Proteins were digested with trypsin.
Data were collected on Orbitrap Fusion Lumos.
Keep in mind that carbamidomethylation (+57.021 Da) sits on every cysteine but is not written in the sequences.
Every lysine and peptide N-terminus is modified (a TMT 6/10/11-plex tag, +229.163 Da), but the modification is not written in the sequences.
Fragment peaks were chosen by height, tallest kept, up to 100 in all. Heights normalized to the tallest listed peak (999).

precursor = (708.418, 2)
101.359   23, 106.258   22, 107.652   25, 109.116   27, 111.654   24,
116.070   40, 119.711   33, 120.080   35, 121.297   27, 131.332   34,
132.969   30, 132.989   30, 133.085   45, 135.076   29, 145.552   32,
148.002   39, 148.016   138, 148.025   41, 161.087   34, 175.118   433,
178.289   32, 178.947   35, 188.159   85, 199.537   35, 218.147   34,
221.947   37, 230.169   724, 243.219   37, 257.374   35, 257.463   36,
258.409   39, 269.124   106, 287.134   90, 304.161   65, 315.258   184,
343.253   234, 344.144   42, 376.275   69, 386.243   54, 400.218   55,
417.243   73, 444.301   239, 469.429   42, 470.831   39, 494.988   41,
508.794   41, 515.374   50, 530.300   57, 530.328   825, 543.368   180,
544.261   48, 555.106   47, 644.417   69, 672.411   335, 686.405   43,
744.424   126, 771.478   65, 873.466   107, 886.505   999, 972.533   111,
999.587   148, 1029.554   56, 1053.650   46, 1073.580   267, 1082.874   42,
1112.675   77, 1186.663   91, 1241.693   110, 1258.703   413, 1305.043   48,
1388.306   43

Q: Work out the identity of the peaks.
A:
* 175.118 = y1
* 230.169 = whole tag
* 287.134 = y2-NH3
* 304.161 = y2
* 315.258 = a1
* 343.253 = b1
* 344.144 = internal EVD
* 400.218 = y3-NH3
* 417.243 = y3
* 444.301 = b2
* 515.374 = a3
* 530.328 = y4
* 543.368 = b3
* 644.417 = a4
* 672.411 = b4
* 744.424 = y6
* 771.478 = b5
* 873.466 = y7
* 886.505 = b6
* 972.533 = y8
* 999.587 = b7
* 1073.580 = y9
* 1112.675 = b8

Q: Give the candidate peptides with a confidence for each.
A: LTVEVDILER - confident